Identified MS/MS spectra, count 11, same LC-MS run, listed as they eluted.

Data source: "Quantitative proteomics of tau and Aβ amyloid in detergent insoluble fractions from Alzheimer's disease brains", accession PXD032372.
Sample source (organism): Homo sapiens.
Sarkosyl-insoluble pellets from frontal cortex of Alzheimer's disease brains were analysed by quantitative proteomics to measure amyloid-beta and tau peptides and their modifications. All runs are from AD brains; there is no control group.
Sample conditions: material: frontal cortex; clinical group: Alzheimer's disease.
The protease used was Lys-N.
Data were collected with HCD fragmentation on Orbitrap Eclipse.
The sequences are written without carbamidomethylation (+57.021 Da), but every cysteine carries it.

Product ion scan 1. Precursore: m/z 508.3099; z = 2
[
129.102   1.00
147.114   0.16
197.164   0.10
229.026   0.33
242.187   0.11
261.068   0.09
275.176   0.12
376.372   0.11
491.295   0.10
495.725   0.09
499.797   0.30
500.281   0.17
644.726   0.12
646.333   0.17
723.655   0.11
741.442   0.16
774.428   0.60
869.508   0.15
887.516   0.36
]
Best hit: KIKELEQK
Estimated confidence: firm, 98%
Next best: none
Theoretical neutral mass: 1014.6073 Da; Error: -2.1 ppm; Bond coverage: 5 of 7; Taxon: Homo sapiens
Peak labels:
  147.114 y1
  275.176 y2
  646.333 y5
  774.428 y6
  887.516 y7
  242.187 b2
  741.442 b6
  869.508 b7
  129.102 y1-H2O
  500.281 y4-NH3
  499.797 prec-NH3++

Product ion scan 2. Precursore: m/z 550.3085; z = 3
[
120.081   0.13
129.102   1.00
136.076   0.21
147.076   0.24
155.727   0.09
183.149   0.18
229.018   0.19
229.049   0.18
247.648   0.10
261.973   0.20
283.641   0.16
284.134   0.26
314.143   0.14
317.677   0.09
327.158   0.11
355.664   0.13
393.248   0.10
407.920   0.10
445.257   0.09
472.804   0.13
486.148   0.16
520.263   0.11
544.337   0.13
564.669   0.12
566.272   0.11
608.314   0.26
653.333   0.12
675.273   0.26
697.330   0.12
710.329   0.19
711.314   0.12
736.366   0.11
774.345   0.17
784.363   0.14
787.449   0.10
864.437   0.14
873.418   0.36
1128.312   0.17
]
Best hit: KKSTVLQQQYNRVG
Estimated confidence: firm, 99%
Next best: none
Theoretical neutral mass: 1647.9057 Da; Error: -1.2 ppm; Bond coverage: 7 of 13; Taxon: Homo sapiens
Peak labels:
  445.257 y4
  608.314 y5
  736.366 y6
  864.437 y7
  129.102 b2++
  544.337 b5
  393.248 b7++
  787.449 b13++
  136.076 imm Y
Probable co-eluting peptide: KVVVTMEHSA, 2+, precursor 550.79. Ions: y3 314.143, y6 675.273, y7 774.345, y8 873.418

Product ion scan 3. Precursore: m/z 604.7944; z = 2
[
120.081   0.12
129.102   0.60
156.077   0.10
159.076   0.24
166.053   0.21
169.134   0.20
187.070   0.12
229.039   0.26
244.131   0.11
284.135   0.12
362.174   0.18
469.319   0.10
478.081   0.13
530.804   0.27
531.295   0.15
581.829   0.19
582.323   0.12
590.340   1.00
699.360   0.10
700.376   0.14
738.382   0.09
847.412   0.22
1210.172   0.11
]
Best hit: KVVAACAM(ox)PVM(ox)
Estimated confidence: good, 90%
Next best: none
Theoretical neutral mass: 1207.5763 Da; Error: -1.7 ppm; Bond coverage: 4 of 10; Taxon: Homo sapiens
Peak labels:
  166.053 y1
  362.174 y3
  469.319 b5
  700.376 b7
  847.412 b8

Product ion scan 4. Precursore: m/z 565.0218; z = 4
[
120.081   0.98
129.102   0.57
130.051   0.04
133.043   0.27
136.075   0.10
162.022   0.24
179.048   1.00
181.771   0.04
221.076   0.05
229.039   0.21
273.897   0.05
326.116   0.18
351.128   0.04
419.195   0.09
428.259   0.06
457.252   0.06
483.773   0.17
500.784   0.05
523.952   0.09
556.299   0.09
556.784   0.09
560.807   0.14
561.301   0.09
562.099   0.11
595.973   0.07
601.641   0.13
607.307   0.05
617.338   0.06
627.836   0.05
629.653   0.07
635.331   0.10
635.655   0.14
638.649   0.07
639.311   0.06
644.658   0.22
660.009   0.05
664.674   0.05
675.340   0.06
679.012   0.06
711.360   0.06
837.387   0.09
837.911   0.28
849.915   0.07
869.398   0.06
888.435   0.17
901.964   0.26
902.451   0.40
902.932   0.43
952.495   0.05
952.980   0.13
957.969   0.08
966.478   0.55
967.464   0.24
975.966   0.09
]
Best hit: KPGDRVAIEPGAPRENDEFC
Estimated confidence: good, 90%
Next best: none
Theoretical neutral mass: 2256.0593 Da; Error: -0.5 ppm; Bond coverage: 5 of 19; Taxon: Homo sapiens
Peak labels:
  179.048 y1
  326.116 y2
  483.773 b9++
  560.807 b11++
  901.964 b17++
  601.641 b17+++
  966.478 b18++
  644.658 b18+++
  957.969 b18-NH3++
  120.081 imm F
  133.043 imm C(cam)

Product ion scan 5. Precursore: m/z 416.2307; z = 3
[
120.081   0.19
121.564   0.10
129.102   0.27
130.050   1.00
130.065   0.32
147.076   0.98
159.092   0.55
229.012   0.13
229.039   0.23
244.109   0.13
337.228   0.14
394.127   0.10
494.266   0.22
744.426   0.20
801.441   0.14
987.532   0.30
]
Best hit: KKSADTLWGIQ
Estimated confidence: good, 90%
Next best: none
Theoretical neutral mass: 1245.6717 Da; Error: -1.2 ppm; Bond coverage: 4 of 10; Taxon: Homo sapiens
Peak labels:
  147.076 y1
  129.102 b2++
  744.426 b7
  987.532 b9
  494.266 b9++
  130.050 y1-NH3
  244.109 int(WG)
  159.092 imm W

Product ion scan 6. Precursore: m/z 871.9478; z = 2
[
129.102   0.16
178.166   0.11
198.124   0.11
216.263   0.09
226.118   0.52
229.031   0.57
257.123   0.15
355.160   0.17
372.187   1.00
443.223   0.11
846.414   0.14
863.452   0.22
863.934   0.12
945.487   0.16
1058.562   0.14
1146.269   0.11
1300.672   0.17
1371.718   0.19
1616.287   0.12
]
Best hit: KLSSTEEAVLNQAPQQ
Estimated confidence: good, 90%
Next best: none
Theoretical neutral mass: 1741.8846 Da; Error: -2.1 ppm; Bond coverage: 5 of 15; Taxon: Homo sapiens
Peak labels:
  372.187 y3
  443.223 y4
  846.414 b8
  945.487 b9
  1058.562 b10
  1300.672 b12
  1371.718 b13
  257.123 y2-H2O
  355.160 y3-NH3
  198.124 int(PQ-CO)
  226.118 int(PQ)

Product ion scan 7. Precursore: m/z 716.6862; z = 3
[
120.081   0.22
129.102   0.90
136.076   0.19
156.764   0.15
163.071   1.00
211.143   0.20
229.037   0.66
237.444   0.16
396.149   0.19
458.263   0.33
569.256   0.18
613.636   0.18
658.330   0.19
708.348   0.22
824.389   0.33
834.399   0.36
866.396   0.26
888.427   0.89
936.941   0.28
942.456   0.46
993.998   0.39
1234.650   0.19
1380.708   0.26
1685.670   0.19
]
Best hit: KTLDGPESNPLEVHEEPLSG
Estimated confidence: good, 90%
Next best: none
Theoretical neutral mass: 2147.0382 Da; Error: -0.7 ppm; Bond coverage: 6 of 19; Taxon: Homo sapiens
Peak labels:
  163.071 y2
  458.263 b4
  942.456 b9
  1380.708 b13
  888.427 b16++
  936.941 b17++
  396.149 int(HEE)

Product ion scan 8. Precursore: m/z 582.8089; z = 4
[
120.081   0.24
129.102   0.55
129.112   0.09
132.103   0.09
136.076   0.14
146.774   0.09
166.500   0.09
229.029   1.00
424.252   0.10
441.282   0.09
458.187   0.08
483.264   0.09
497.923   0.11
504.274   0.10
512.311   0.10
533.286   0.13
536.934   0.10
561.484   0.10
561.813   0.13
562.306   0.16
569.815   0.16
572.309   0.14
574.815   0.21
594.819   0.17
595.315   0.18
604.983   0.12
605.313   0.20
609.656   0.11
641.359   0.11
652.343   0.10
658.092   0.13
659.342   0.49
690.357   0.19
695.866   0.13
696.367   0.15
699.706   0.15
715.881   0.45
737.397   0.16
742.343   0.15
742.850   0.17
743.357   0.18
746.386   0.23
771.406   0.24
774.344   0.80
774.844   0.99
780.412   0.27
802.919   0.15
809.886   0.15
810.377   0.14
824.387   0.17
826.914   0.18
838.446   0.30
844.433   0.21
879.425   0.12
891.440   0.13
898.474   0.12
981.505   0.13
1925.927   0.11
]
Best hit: KLAQAEEQLEQETRERILSG
Estimated confidence: good, 90%
Next best: none
Theoretical neutral mass: 2327.2081 Da; Error: -0.7 ppm; Bond coverage: 6 of 19; Taxon: Homo sapiens
Peak labels:
  594.819 y10++
  659.342 y11++
  715.881 y12++
  844.433 y14++
  441.282 b4
  512.311 b5
  641.359 b6
  771.406 y13-NH3++
  424.252 b4-NH3
  129.112 imm R

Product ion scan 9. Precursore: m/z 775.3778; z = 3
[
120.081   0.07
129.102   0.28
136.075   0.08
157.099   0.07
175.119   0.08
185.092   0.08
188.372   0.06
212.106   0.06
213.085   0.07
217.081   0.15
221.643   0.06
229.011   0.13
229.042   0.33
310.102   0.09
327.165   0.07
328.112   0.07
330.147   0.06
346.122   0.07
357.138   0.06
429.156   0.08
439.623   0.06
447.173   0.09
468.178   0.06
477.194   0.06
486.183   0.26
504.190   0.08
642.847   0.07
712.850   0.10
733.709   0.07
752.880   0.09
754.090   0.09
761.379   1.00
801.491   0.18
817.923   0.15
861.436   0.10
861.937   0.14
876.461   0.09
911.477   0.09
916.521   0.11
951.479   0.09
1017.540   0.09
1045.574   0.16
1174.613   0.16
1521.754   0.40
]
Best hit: (ac)-STDTGVSLPSYEEDQGSKLIR
Estimated confidence: firm, 99%
Next best: none
Theoretical neutral mass: 2323.1179 Da; Error: -2.7 ppm; Bond coverage: 12 of 20; Taxon: Homo sapiens
Peak labels:
  175.119 y1
  801.491 y7
  916.521 y8
  1045.574 y9
  1174.613 y10
  712.850 y12++
  1521.754 y13
  761.379 y13++
  817.923 y14++
  861.436 y15++
  346.122 b3
  447.173 b4
  504.190 b5
  752.880 y13-NH3++
  213.085 b2-H2O
  328.112 b3-H2O
  429.156 b4-H2O
  486.183 b5-H2O
  129.102 int(GV-CO)
  157.099 int(GV)
  185.092 int(PS)
  217.081 int(TD)
  477.194 int(PSYE)
  136.075 imm Y
  861.937 y15++ isotope

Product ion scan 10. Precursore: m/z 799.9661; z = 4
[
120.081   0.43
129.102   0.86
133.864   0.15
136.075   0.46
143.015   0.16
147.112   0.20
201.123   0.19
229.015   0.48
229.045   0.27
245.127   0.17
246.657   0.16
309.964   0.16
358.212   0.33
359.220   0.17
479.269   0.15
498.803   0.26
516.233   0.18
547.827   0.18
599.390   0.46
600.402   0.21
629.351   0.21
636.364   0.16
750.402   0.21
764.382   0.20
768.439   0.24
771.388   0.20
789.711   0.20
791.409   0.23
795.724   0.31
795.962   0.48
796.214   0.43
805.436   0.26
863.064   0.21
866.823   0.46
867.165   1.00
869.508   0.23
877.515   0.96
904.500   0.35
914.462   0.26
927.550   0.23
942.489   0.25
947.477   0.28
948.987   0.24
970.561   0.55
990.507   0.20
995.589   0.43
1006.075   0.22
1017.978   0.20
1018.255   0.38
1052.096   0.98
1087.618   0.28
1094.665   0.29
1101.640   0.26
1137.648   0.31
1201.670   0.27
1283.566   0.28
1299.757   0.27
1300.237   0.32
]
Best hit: KPFLLPVEAVYSVPGRGTVVTGTLERGILK
Estimated confidence: good, 90%
Next best: none
Theoretical neutral mass: 3195.8384 Da; Error: -1.0 ppm; Bond coverage: 8 of 29; Taxon: Homo sapiens
Peak labels:
  147.112 y1
  970.561 y19++
  1052.096 y20++
  1101.640 y21++
  1201.670 y23++
  1299.757 y25++
  866.823 y25+++
  599.390 b5
  995.589 b9
  1094.665 b10
  547.827 b10++
  877.515 b16++
  1006.075 b19++
  129.102 y1-H2O
  795.724 prec-NH3++++
  358.212 int(PFL)
  120.081 imm F
  136.075 imm Y
  867.165 y25+++ isotope

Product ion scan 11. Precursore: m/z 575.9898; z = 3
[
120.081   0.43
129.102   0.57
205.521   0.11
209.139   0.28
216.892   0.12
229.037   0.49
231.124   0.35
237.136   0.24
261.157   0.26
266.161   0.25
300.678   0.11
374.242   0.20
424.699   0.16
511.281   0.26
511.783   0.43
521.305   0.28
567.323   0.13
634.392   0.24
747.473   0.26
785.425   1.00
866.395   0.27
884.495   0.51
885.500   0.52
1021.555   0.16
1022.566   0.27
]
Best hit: KWFTDTSIILFLNK
Estimated confidence: good, 90%
Next best: none
Theoretical neutral mass: 1724.9501 Da; Error: -1.5 ppm; Bond coverage: 6 of 13
Peak labels:
  261.157 y2
  374.242 y3
  521.305 y4
  634.392 y5
  747.473 y6
  866.395 b7
  129.102 y1-H2O
  424.699 b7-H2O++
  120.081 imm F